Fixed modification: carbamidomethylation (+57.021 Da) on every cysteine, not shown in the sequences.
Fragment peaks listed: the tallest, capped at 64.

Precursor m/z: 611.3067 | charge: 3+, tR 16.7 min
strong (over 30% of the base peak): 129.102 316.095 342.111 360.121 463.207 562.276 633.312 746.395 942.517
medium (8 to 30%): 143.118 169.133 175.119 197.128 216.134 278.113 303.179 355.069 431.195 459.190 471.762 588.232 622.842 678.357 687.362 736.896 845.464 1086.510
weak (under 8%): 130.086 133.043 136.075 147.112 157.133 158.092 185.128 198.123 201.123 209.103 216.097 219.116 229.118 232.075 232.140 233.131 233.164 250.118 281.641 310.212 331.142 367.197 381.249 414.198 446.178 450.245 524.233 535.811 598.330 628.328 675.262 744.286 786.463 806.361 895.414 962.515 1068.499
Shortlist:
1) (pyro)-QTM(ox)VESSKPVIAVCAGR [firm, 99%]
Calculated monoisotopic mass: 1830.8968 Da | Precursor mass error: +0.8 ppm | Matched intensity: 78% | Source protein: CobW/HypB/UreG nucleotide-binding domain-containing protein (COPRO5265_1089, B5Y9F3) | Protein positions: 112-128 | Species: Coprothermobacter proteolyticus | Precursor neutral mass: 1830.898 Da | Residues the ladder does not order: Q1-M3
Annotation: y9+ = 942.517, b3-H2O+ = 342.111, b3+ = 360.121, y6+ = 633.312, y4+ = 463.207, y5+ = 562.276, y7+ = 746.395, b4+ = 459.190, int. SK = 216.134, a4+ = 431.195, int. PV-CO = 169.133, y13++ = 687.362, b5+ = 588.232, y3+ = 303.179, int. PV = 197.128, y1+ = 175.119, y8+ = 845.464, y9++ = 471.762, y12++ = 622.842, y13-H2O++ = 678.357, b10+ = 1086.510, y14++ = 736.896, int. SK-H2O = 198.123, int. PVI = 310.212, int. IA = 185.128, y10++ = 535.811, b5-CH4SO+ = 524.233, int. VE = 229.118, y4-NH3+ = 446.178, y5++ = 281.641, int. IA-CO = 157.133, int. PVIA = 381.249, y2+ = 232.140, y1-NH3+ = 158.092, b6+ = 675.262, b10-H2O+ = 1068.499, int. VE-CO = 201.123, Imm-C(cam) = 133.043, b7-H2O+ = 744.286, int. AVC = 331.142, int. CA = 232.075

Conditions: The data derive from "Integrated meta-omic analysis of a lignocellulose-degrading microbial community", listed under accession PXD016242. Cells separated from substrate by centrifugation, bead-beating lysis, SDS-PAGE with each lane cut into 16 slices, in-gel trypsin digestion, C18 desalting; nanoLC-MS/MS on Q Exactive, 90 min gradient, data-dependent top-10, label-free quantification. Experimental condition: organism: SEM1b microbial consortium (Ruminiclostridium thermocellum, Coprothermobacter proteolyticus, Methanothermobacter thermautotrophicus and others); material: cells from culture; medium: spruce cellulose medium; time: 18 h. The enzyme used for digestion was trypsin. Instrument: Q Exactive, HCD.